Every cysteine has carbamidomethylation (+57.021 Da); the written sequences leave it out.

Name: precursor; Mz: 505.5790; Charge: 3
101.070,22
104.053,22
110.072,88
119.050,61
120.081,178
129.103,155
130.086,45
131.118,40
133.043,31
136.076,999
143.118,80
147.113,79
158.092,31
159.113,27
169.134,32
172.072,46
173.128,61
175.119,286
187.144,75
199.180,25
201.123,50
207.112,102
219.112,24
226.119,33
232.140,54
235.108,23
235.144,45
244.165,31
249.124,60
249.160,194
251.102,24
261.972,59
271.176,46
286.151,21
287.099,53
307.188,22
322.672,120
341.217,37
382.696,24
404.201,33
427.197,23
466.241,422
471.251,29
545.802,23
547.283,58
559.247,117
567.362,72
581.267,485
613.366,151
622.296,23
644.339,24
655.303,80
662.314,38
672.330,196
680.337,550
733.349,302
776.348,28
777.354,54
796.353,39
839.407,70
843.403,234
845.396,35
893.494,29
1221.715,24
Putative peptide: SNKDNIYVDYQR (confidence 99%)
Elemental formula: C65H99N19O23 | Precursor mass error: -0.6 ppm | Intensity explained: 53% | Backbone bonds with an ion: 6 of 11 | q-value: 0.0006
Identified fragments: 101.07 [imm. Q], 136.08 [imm. Y], 158.09 [y1-NH3], 175.12 [y1], 286.15 [y2-NH3], 427.20 [b4-H2O], 466.24 [y3], 559.25 [b5], 581.27 [y4], 644.34 [a6], 655.30 [b6-NH3], 672.33 [b6], 680.34 [y5], 843.40 [y6]

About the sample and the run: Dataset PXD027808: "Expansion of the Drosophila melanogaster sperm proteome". The sample originates from Drosophila melanogaster. Sample details: strain: w1118; material: sperm from seminal vesicles; time: 7 days old; medium: cornmeal medium. Digestion was done with trypsin. Spectra were acquired on Q Exactive.